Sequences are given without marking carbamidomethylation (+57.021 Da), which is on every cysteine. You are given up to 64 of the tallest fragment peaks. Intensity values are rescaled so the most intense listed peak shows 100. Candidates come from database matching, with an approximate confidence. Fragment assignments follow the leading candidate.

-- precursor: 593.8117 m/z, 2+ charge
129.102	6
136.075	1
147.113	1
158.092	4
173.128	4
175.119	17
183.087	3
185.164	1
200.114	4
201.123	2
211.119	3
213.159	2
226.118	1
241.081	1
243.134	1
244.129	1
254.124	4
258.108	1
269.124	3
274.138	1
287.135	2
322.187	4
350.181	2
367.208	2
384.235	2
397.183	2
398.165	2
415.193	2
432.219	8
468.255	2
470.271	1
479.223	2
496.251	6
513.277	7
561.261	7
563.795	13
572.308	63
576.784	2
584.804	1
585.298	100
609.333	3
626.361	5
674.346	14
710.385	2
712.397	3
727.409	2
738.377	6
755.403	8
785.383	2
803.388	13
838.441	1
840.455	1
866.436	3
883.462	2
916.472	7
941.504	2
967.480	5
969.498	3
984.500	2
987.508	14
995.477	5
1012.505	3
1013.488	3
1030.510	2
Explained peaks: 175.119 y_1, 432.219 y_3, 561.261 y_4, 674.346 y_5, 803.388 y_6, 916.472 y_7, 987.508 y_8, 200.114 b_1, 384.235 b_3, 513.277 b_4, 626.361 b_5, 755.403 b_6, 883.462 b_7, 1012.505 b_8, 158.092 y_1-NH3, 287.135 y_2-NH3, 415.193 y_3-NH3, 785.383 y_6-H2O, 969.498 y_8-H2O, 254.124 b_2-NH3, 367.208 b_3-NH3, 496.251 b_4-NH3, 609.333 b_5-NH3, 738.377 b_6-NH3, 866.436 b_7-NH3, 995.477 b_8-NH3, 727.409 a_6, 584.804 precursor-H2O++, 585.298 precursor-NH3++, 243.134 int LE, 258.108 int EQ
Match: (carb)-RALELEQER
Estimated confidence: 99%
Competing matches: none
Formula: C48H83N17O18
Mass error: -1.1 ppm
Matched intensity: 63%
Bond coverage: 8 of 8
Order not fixed by the main ion series: none

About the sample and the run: Sample species: Homo sapiens. Protein cleavage by trypsin. Precursor fragmentation: HCD.